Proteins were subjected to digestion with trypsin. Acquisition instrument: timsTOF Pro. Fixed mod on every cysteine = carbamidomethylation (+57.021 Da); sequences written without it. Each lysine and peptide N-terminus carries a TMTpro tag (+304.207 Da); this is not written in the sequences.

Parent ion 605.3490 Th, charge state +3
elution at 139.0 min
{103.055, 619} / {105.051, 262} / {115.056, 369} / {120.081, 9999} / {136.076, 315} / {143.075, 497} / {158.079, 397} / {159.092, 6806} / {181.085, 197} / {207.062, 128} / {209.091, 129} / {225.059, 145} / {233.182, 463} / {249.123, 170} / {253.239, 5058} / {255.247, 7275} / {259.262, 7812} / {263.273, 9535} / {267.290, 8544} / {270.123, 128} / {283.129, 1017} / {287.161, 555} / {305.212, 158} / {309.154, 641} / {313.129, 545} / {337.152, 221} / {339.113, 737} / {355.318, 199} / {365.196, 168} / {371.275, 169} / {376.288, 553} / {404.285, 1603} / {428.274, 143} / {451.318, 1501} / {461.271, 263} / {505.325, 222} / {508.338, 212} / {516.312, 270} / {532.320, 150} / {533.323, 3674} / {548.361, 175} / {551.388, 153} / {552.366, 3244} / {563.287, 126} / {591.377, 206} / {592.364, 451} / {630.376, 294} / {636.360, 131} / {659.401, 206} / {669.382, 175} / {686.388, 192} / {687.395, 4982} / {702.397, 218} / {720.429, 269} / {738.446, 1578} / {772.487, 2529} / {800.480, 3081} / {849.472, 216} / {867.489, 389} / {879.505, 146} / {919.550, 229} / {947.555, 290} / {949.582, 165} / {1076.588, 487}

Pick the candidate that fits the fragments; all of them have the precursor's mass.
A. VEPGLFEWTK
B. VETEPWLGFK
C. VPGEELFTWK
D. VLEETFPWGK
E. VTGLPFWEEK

Best fit: A
Ion types: b and y; matched: 11 for A, 3 for B, 5 for C, 3 for D and 5 for E.

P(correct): 0.99
Assigned peaks:
y1 +K 451.318
y2 +T 552.366
y3 +W 738.446
y4 +E 867.489
b1 +V 404.285
b2 +E 533.323
b3 +P 630.376
b4 +G 687.395
b5 +L 800.480
b6 +F 947.555
b7 +E 1076.588
y3-H2O 720.429
y4-H2O 849.472
b4-H2O 669.382
a1 376.288
a2 505.325
a4 659.401
a5 772.487
a6 919.550
Imm-F 120.081
Imm-W 159.092
cleaved tag 305.212